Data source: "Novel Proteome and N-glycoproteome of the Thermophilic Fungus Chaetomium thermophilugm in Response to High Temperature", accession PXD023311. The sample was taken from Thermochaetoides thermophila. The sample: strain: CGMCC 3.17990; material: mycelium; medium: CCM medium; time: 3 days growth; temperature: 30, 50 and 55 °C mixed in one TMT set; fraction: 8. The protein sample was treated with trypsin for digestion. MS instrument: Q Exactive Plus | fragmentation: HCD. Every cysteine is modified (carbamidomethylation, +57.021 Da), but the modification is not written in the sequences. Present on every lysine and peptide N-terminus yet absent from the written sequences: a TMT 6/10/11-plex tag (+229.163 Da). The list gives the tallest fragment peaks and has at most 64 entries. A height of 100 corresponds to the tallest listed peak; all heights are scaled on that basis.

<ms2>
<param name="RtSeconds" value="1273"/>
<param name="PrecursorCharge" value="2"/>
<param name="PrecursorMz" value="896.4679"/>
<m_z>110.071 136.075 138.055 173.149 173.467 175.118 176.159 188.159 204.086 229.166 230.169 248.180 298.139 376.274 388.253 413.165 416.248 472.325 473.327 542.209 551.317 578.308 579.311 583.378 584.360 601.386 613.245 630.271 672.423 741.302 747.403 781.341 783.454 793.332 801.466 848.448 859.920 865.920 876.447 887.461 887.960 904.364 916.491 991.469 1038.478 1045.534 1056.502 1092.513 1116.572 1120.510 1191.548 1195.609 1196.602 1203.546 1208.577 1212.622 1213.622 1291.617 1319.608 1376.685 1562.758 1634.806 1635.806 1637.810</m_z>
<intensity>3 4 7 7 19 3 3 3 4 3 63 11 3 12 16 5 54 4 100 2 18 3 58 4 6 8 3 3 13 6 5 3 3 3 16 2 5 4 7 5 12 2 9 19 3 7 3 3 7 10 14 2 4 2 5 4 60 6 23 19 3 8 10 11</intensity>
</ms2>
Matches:
- WYPAEDEAQPK (confidence 0.99)
Mods: only the fixed ones | Monoisotopic mass: 1790.9245 Da | Bond coverage: 10 of 10 | Source protein: 60S ribosomal protein L6 (CTHT_0009640, G0S0D6) | Residues: 27-37 | Taxon: Chaetomium thermophilum | Precursor neutral mass: 1790.921 Da | Order not fixed by the main ion series: none
Identified fragments:
immonium Y 136.075
whole tag 230.169
PAE internal 298.139
y(1) 376.274
a(1) 388.253
PAED internal 413.165
b(1) 416.248
y(2) 473.327
PAEDE internal 542.209
a(2) 551.317
b(2) 579.311
y(3)-H2O 583.378
y(3)-NH3 584.360
y(3) 601.386
PAEDEA internal 613.245
y(4) 672.423
b(4) 747.403
y(5)-H2O 783.454
y(5) 801.466
a(5) 848.448
b(5) 876.447
prec-H2O++ 887.461
prec-NH3++ 887.960
y(6) 916.491
b(6) 991.469
y(7) 1045.534
a(7) 1092.513
y(8) 1116.572
b(7) 1120.510
b(8) 1191.548
y(9)-H2O 1195.609
y(9)-NH3 1196.602
y(9) 1213.622
a(9) 1291.617
b(9) 1319.608
y(10) 1376.685